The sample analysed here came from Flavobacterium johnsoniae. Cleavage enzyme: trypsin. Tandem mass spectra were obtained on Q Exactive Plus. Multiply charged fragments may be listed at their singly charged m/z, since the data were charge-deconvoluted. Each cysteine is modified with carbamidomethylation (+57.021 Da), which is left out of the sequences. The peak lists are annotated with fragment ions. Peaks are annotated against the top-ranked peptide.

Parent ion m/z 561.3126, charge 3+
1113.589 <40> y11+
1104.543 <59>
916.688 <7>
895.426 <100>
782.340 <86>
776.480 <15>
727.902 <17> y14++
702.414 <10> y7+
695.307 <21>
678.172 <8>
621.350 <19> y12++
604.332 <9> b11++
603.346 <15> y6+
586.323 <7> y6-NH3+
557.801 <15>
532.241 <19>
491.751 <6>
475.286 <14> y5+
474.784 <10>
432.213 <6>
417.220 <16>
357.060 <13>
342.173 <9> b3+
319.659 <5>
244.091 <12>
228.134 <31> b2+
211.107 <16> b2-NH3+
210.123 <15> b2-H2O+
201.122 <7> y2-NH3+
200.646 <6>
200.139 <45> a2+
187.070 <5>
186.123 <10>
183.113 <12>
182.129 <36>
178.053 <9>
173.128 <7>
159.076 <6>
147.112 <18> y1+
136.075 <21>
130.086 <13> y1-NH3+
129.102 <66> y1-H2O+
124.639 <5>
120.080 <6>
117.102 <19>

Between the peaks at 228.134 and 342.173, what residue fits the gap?
Here the gap is 114.039, a match for asparagine (N) with its residue mass of 114.043.

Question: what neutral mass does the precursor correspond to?
1680.916 Da = 3 × (m/z − 1.00728).

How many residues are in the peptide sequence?
Its length is 16 residues.

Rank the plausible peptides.
VQNVKPENAVQTVGAK
Reliability: high

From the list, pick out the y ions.
y1, y5, y6, y7, y11, y12 and y14.